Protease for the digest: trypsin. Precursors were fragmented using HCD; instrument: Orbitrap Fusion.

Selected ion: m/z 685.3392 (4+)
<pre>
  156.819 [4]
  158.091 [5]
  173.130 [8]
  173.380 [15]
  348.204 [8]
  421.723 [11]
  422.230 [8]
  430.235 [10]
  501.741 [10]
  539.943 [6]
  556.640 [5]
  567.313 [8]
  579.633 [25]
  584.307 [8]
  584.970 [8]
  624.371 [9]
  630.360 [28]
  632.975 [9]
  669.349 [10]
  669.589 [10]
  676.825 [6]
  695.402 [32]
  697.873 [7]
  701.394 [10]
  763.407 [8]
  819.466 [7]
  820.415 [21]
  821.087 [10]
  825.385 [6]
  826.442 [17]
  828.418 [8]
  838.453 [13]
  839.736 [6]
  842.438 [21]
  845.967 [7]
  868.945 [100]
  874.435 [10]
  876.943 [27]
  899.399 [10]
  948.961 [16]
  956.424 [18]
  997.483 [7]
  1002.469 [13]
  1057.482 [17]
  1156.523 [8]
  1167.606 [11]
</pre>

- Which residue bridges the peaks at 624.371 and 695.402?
  A difference of 71.031 is observed; it matches alanine (A), residue mass 71.037.

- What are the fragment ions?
  158.091 y1-NH3; 348.204 b6++; 421.723 b7++; 501.741 b8++; 579.633 y17+++; 584.307 y11++; 624.371 b5; 630.360 y6; 632.975 y18+++; 695.402 b6; 697.873 y13++; 701.394 y7; 763.407 y14++; 820.415 y16++; 838.453 y8; 842.438 b7; 868.945 y17++; 948.961 y18++; 1002.469 b8; 1156.523 b10; 1167.606 y11

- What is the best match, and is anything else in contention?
  RPAIWAM[Oxidation]C[Carbamidomethyl]PGGMNISELHAPSLTGR
Est. probability: 0.99
Lower-ranked matches: none in contention

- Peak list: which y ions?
  y6, y7, y8, y11, y13, y14, y16, y17 and y18.

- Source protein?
  Ycf48-like protein (FEAC_01790, A0A0D8FZ06), residues 316 to 340.